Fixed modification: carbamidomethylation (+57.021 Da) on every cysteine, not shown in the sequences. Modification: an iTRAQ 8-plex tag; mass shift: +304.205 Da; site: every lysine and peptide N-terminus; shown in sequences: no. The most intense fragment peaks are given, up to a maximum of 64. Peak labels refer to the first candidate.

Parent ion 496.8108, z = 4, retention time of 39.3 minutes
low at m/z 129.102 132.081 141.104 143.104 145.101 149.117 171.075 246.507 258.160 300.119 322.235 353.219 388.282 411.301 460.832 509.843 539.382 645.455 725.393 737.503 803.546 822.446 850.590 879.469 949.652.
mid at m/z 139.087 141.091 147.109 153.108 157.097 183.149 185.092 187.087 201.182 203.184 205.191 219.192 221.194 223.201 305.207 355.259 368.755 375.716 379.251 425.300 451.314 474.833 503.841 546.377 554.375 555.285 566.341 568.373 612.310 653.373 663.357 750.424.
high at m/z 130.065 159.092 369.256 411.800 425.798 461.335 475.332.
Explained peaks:
int(PS-CO) 157.097
imm W 159.092
int(PS) 185.092
int(PSD) 300.119
cleaved tag 305.207
b1++ 369.256
y4++ 375.716
b2++ 425.798
y1 451.314
b3++ 475.332
y2 566.341
b4++ 568.373
y3 653.373
b1 737.503
y4 750.424
b2 850.590
b3 949.652
Suggested sequence: KLVWVPSDK (99%)
Mods: only the fixed ones
Precursor error: -7.3 ppm
Bonds covered: 8 of 8
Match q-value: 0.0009
Neutral mass: 1983.214 Da

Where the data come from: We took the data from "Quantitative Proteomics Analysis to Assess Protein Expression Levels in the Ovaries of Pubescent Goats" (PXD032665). The biological source of the sample is Capra hircus. Experimental condition: strain: Anhui white goat; material: ovary; itraq mix: prepubertal and pubertal ovaries. The protein sample was treated with trypsin for digestion. The measurements were made on Q Exactive HF.